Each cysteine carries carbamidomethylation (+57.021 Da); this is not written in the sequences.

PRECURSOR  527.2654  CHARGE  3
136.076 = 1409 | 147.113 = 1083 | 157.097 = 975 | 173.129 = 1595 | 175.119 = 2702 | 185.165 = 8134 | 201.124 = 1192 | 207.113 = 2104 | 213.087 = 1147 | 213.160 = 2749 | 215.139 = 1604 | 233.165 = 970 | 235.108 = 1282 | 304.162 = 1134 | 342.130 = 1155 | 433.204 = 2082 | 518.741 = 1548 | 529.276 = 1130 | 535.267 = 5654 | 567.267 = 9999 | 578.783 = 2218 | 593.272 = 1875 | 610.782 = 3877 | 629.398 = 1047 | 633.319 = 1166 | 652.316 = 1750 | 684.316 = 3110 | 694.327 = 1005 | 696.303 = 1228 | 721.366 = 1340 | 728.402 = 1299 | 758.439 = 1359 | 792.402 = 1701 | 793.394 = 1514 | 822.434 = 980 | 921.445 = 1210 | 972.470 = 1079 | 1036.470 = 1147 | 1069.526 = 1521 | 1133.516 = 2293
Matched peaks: 175.119 is y1, 185.165 is a2, 207.113 is int FS-CO, 213.087 is int PD, 213.160 is b2, 235.108 is int FS, 342.130 is int PDE, 518.741 is y9++, 567.267 is y10++, 593.272 is y5, 610.782 is y11++, 684.316 is y12++, 694.327 is b13-H2O++, 721.366 is y6, 792.402 is y7, 921.445 is y8, 1036.470 is y9, 1133.516 is y10
Potential peptides:
* IVFSPDEAKEMASR (confident, 99%)
PTMs: none | Monoisotopic mass: 1578.7712 Da | Precursor error: +2.0 ppm | Bond coverage: 9 of 13 | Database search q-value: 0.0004 | Observed mass: 1578.774 Da | Residues the ladder does not order: I1-V2, E10-S13

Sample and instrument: enzyme=trypsin. MS instrument: Orbitrap Fusion Lumos.